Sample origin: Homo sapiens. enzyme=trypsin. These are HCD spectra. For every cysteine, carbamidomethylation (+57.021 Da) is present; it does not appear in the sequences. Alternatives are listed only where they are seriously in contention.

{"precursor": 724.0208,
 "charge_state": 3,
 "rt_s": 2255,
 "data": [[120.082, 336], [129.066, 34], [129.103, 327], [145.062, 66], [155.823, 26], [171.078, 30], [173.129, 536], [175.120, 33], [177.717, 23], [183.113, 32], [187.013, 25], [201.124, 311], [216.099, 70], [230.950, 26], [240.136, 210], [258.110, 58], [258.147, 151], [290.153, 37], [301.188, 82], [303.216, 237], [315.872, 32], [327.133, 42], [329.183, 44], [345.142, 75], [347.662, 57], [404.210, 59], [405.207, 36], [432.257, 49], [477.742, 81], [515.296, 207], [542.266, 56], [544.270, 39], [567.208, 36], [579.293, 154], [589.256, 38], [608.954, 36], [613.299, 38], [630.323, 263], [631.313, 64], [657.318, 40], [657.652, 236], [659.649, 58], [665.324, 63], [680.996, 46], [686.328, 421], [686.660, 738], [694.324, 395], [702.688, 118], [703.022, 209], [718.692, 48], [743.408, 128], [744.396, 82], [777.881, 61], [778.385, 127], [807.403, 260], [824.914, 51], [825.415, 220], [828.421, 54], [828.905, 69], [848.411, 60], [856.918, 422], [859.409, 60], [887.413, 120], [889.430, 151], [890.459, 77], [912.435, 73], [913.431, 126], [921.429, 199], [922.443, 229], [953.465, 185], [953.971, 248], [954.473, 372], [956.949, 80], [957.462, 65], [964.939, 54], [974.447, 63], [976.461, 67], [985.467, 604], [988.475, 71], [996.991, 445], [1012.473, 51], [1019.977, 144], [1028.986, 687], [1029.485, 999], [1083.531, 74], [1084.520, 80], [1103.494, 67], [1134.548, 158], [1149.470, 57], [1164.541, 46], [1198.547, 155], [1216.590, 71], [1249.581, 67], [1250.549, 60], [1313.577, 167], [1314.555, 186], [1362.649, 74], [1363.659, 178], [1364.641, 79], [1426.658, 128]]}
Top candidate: ISGAEGTKLDDEFLDM(ox)ERK
Assignment confidence: firm
Other possibilities: nothing close
PTMs: oxidation on M16
Monoisotopic mass: 2169.0260 Da
Precursor error: +6.7 ppm
Share of listed intensity explained: 79%
Backbone bonds with an ion: 17 of 18
Order not fixed by the main ion series: G6-T7
Interpreted peaks: Imm-F (120.082); int(GA) (129.066); y1-H2O (129.103); int(SG) (145.062); a2 (173.129); b2-H2O (183.113); b2 (201.124); int(SGA) (216.099); b3-H2O (240.136); int(GAE) (258.110); b3 (258.147); y4^2 (290.153); a4 (301.188); y2 (303.216); b4 (329.183); int(SGAE) (345.142); y5^2 (347.662); y6^2 (404.210); y3 (432.257); y7^2 (477.742); y4-CH4SO (515.296); y8^2 (542.266); b11^2 (544.270); y4 (579.293); y5-CH4SO (630.323); y17^3 (657.318); y18^3 (686.328); y18^3 13C (686.660); y5 (694.324); prec-CH4SO^3 (702.688); prec-CH4SO^3 13C (703.022); y6-CH4SO (743.408); b8 (744.396); y12^2 (777.881); y6 (807.403); y14-CH4SO^2 (824.914); y14-NH3^2 (848.411); y14^2 (856.918); y15-H2O^2 (912.435); y15^2 (921.429); y17-CH4SO^2 (953.465); y17-CH4SO^2 13C (953.971); y7 (954.473); y16^2 (956.949); y17-H2O^2 (976.461); y17^2 (985.467); y18-CH4SO^2 (996.991); b18^2 (1012.473); y18-H2O^2 (1019.977); y18^2 (1028.986); y18^2 13C (1029.485); y8 (1083.531); y9-CH4SO (1134.548); y9 (1198.547); b12 (1216.590); y10-CH4SO (1249.581); y10 (1313.577); b13 (1363.659); y11 (1426.658)